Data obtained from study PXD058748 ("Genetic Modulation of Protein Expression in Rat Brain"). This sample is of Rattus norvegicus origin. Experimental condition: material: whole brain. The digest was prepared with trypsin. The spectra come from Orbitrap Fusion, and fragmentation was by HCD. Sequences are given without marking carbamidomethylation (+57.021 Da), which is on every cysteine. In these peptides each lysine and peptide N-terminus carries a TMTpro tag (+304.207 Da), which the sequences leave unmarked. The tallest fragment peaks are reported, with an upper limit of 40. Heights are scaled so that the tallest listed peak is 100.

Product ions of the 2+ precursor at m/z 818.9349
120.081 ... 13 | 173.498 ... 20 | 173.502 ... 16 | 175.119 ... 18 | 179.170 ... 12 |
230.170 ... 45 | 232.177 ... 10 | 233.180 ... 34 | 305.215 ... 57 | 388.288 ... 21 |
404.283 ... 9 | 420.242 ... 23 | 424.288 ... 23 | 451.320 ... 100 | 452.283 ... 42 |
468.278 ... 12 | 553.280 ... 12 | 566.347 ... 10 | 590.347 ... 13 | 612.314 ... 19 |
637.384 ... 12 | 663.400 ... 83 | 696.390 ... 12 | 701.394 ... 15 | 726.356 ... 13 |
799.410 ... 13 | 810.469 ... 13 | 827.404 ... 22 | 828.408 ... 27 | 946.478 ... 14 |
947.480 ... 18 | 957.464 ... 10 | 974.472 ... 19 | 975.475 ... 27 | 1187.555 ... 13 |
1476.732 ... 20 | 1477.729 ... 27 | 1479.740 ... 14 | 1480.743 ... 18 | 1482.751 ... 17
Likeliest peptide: FCGGTFPDK - 99%
Modified residues: only the fixed ones | Chemical formula: C62[13C]14H115N13[15N]4O20S | Calculated mass: 1635.8576 Da | Precursor error: -1.4 ppm | Share of listed intensity explained: 48% | Bonds covered: 7 of 8 | Observed mass: 1635.855 Da | Residues the ladder does not order: none
Fragment assignments: y1 at 451.32, y2 at 566.35, y3 at 663.40, y4 at 810.47, b1 at 452.28, b2 at 612.31, b4 at 726.36, b5 at 827.40, b6 at 974.47, a1 at 424.29, a5 at 799.41, a6 at 946.48, imm F at 120.08, cleaved tag at 305.22